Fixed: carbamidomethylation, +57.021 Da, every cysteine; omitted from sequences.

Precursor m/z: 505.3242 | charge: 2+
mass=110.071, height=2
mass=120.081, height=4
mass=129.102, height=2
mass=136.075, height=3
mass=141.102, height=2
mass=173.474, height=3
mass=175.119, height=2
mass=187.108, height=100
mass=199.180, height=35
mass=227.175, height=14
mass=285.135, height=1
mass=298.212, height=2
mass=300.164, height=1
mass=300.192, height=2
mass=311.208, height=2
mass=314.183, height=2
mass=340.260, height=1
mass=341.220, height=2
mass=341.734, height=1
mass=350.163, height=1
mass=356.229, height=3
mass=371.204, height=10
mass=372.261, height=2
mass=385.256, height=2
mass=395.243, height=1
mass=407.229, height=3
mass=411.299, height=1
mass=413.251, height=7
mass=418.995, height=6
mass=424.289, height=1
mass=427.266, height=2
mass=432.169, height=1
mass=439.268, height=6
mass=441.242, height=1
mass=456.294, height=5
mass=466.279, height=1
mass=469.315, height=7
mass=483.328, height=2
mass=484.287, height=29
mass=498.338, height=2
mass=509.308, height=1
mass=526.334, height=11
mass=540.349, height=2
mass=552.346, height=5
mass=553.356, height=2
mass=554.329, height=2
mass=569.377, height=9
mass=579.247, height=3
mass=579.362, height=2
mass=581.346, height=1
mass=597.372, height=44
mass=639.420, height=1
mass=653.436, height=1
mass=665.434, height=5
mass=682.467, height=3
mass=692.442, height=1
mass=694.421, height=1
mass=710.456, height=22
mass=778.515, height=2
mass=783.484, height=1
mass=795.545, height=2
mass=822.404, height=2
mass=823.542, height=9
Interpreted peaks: 187.108 is y2 +PA | 300.192 is y3 +I | 227.175 is b2 +LI | 298.212 is b3 +A | 597.372 is b5 +GK(+114.04) | 710.456 is b6 +I | 823.542 is b7 +I | 579.362 is b5-H2O | 692.442 is b6-H2O | 199.180 is a2 | 569.377 is a5 | 795.545 is a7 | 356.229 is int. K(+114.04)I | 371.204 is int. AGK(+114.04) | 413.251 is int. GK(+114.04)I | 469.315 is int. K(+114.04)II | 484.287 is int. IAGK(+114.04) | 526.334 is int. GK(+114.04)II
Peptide: LIAGK(+114.04)IIPA (confident, 98%)
PTMs: a diglycine remnant of ubiquitin on K5; Elemental formula: C47H84N12O12; Monoisotopic mass: 1008.6332 Da; Error: +0.7 ppm; Explained intensity: 76%; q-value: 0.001; Observed mass: 1008.634 Da; Order taken from the database: G4-K5, P8-A9

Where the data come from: Sample: Mus musculus. Conditions of this sample: material: liver tissue; health: normal tissue. Proteins were cut into peptides with trypsin. Peptides were fragmented with HCD and the spectra were recorded on Orbitrap Fusion.